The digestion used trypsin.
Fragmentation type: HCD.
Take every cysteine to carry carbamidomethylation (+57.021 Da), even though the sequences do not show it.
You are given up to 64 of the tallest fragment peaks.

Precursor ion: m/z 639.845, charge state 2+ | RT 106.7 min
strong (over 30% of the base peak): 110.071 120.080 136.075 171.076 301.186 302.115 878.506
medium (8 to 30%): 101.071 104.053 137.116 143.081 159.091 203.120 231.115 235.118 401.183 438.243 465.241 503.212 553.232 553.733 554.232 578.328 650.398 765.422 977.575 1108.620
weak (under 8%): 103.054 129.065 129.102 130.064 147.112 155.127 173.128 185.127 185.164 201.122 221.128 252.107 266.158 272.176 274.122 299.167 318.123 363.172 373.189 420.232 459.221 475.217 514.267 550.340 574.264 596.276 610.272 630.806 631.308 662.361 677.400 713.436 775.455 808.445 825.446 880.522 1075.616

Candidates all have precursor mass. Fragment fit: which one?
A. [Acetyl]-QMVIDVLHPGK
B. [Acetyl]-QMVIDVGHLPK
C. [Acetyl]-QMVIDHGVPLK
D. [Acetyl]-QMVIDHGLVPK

A = [Acetyl]-QMVIDVLHPGK. Matches (b and y ions) = 12 for A, 10 for B, 10 for C and 10 for D.

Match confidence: 99%
Ion assignments:
101.071	Imm-Q
104.053	Imm-M
110.071	Imm-H
129.102	y(1)-H2O+
143.081	a(1)+
147.112	y(1)+
171.076	b(1)+
203.120	internal MV-CO
231.115	internal MV
235.118	internal HP
274.122	a(2)+
301.186	y(3)+
302.115	b(2)+
373.189	a(3)+
401.183	b(3)+
420.232	y(4)-H2O+
438.243	y(4)+
465.241	internal DVLH
514.267	b(4)+
650.398	y(6)+
765.422	y(7)+
878.506	y(8)+
977.575	y(9)+
1108.620	y(10)+